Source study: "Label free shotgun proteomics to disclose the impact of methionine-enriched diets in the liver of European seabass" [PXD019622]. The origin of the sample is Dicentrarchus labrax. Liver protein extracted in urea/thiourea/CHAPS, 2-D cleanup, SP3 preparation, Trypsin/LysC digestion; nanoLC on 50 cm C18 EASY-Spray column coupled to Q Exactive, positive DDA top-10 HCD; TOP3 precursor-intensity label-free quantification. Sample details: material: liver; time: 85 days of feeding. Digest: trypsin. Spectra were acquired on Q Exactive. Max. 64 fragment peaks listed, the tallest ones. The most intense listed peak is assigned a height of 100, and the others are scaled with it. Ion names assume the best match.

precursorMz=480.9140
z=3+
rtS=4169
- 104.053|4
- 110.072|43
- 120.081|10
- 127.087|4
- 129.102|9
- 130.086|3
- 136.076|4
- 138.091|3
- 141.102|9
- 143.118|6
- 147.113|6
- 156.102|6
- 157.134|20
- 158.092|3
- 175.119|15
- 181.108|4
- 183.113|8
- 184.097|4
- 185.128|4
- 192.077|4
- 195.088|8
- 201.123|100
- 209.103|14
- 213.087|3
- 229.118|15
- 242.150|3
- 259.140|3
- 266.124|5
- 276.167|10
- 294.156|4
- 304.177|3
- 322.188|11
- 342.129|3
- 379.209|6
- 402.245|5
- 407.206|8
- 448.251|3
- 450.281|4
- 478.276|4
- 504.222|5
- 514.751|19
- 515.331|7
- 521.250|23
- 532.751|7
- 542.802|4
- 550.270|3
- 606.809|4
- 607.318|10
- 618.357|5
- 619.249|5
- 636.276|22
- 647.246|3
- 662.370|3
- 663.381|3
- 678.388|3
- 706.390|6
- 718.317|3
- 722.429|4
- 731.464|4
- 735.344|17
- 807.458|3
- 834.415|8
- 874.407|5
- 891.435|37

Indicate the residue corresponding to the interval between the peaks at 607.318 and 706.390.
Observed 99.072, residue mass 99.068, matched to valine (V).

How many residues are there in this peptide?
The peptide is 13 residues long.

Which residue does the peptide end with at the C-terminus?
R (arginine).

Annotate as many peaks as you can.
175.119: y1 | 276.167: y2 | 407.206: y3 | 521.250: y4 | 636.276: y5 | 735.344: y6 | 834.415: y7 | 891.435: y8 | 514.751: y9^2 | 550.270: y10^2 | 606.809: y11^2 | 229.118: b2 | 607.318: b6 | 706.390: b7 | 158.092: y1-NH3 | 259.140: y2-NH3 | 504.222: y4-NH3 | 619.249: y5-NH3 | 718.317: y6-NH3 | 874.407: y8-NH3 | 201.123: a2 | 678.388: a7 | 157.134: int LA-CO | 181.108: int AH-CO | 185.128: int LA | 195.088: int HG | 209.103: int AH | 266.124: int AHG | 294.156: int HGV | 322.188: int LAH | 379.209: int LAHG | 104.053: M immonium | 110.072: H immonium

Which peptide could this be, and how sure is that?
DLLAHGVVDNMTR [0.99]

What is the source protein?
Serpin B6 (LOC127369140, A0A8C4HKL4), residues 196 to 208; the same sequence is also encoded elsewhere (other genes: 1).

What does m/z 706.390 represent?
m/z 706.390 is b7: the first 7 residues (DLLAHGV), charge 1+.

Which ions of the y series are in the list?
y1, y2, y3, y4, y5, y6, y7, y8, y9, y10 and y11.

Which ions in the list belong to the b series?
b2, b6 and b7.